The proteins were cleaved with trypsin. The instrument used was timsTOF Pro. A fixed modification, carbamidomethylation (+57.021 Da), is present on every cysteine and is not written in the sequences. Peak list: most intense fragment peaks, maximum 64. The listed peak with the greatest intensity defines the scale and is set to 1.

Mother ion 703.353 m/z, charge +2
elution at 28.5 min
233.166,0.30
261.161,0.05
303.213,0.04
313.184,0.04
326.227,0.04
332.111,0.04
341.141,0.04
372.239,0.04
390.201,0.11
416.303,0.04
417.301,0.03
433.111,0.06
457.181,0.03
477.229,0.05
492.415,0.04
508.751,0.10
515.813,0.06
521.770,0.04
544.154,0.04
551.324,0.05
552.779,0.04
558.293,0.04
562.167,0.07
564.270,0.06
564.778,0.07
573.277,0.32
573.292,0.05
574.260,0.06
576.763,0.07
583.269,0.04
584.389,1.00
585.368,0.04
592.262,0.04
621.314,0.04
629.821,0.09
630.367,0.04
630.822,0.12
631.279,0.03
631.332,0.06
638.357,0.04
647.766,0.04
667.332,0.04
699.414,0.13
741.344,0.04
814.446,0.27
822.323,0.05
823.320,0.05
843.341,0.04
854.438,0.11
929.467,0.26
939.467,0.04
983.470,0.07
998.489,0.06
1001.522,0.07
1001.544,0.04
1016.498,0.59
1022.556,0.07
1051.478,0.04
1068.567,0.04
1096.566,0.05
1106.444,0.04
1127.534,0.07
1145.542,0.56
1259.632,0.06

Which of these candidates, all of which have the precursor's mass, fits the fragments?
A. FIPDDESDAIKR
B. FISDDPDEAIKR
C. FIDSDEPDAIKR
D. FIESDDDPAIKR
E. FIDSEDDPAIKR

D fits best.

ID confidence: 0.99
Fragment annotation: 584.39 -> y5, 1016.50 -> y9, 1145.54 -> y10, 573.28 -> y10^2+, 233.17 -> a2, 814.45 -> y7, 929.47 -> y8, 699.41 -> y6, 390.20 -> b3, 508.75 -> y9^2+, 629.82 -> y11^2+, 1127.53 -> y10-18, 574.26 -> b5-18, 998.49 -> y9-18, 564.27 -> y10-18^2+, 261.16 -> b2, 477.23 -> b4, 822.32 -> b7, 416.30 -> y3, 303.21 -> y2, 621.31 -> y11-17^2+, 592.26 -> b5, 332.11 -> int ESD